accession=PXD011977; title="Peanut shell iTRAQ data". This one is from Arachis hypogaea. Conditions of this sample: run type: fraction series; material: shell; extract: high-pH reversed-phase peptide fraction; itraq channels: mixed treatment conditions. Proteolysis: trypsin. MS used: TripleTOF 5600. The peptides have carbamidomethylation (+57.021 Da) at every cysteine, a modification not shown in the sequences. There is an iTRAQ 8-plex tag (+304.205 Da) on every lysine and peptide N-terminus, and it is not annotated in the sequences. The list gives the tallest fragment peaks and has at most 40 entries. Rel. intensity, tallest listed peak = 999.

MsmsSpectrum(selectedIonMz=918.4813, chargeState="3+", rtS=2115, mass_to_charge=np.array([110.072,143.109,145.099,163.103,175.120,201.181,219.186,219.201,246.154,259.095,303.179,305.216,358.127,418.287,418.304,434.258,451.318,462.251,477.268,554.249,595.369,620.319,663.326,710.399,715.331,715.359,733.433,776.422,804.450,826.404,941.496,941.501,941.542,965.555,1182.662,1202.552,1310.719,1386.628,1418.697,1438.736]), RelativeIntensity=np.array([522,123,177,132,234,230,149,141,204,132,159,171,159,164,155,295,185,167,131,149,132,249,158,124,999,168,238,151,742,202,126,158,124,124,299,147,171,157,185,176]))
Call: EWIAHLQAGAGIVADSDPADEQR (very likely)
Mods: only the fixed ones
Share of listed intensity explained: 47%
Neutral mass: 2752.422 Da
Ions assigned: 110.072 immonium H, 175.120 y1, 303.179 y2, 305.216 tag ion, 434.258 b1, 462.251 b5-H2O^2, 715.331 y6, 776.422 b12^2, 804.450 b4, 941.501 b5, 1182.662 b7, 1310.719 b9